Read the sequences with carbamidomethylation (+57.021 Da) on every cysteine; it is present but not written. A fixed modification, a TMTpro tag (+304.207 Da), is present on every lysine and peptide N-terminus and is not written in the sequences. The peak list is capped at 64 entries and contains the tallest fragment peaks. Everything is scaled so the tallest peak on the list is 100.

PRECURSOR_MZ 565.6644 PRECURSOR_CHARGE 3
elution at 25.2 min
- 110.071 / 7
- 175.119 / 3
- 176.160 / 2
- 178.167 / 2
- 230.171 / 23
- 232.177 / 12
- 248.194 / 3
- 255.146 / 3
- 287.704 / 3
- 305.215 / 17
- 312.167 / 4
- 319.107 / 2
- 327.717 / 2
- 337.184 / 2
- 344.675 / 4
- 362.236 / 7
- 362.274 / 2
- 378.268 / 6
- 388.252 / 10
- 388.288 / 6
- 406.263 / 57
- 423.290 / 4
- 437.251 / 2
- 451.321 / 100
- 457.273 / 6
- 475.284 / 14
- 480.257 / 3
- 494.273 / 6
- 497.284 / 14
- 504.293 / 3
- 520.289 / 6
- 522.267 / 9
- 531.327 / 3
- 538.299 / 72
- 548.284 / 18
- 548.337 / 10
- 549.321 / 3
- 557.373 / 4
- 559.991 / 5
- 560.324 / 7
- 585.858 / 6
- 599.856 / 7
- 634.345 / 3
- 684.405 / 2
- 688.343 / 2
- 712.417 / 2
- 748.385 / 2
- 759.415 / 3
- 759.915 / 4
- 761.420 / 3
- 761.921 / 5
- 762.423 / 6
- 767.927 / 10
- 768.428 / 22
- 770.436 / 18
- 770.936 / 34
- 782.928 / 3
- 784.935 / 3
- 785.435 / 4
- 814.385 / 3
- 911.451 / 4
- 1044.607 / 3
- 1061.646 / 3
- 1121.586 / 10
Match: LRPLYNHPAGPR (prob. 90%)
PTMs: only the fixed ones; Elemental formula: C71[13C]7H124N22[15N]2O18; Calculated mass: 1693.9701 Da; Matched intensity: 17%; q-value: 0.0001; Protein match: Mitochondrial pyruvate carrier 2 (Mpc2, Q9D023); Residues: 28-39; Precursor neutral mass: 1693.971 Da; Order taken from the database: L1-R2, P3-L4, P8-G10
Fragment matches:
  110.07 immonium H
  175.12 y1
  255.15 y2-NH3
  287.70 b2^2+
  305.22 tag ion
  312.17 y3-NH3
  327.72 b3-NH3^2+
  480.26 y5-NH3
  497.28 y5
  531.33 b6^2+
  557.37 b2-NH3
  559.99 precursor-NH3^3+
  560.32 precursor-NH3^3+ iso1
  599.86 b7^2+
  634.35 y6
  712.42 b10^2+
  748.39 y7
  911.45 y8
  1061.65 b6
  1121.59 y10

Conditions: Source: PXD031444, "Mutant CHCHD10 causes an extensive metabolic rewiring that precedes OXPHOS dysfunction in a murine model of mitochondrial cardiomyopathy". The sample was prepared from Mus musculus. The sample: material: heart. Protein cleavage by trypsin. Instrument: Orbitrap Fusion Lumos (fragmentation by HCD).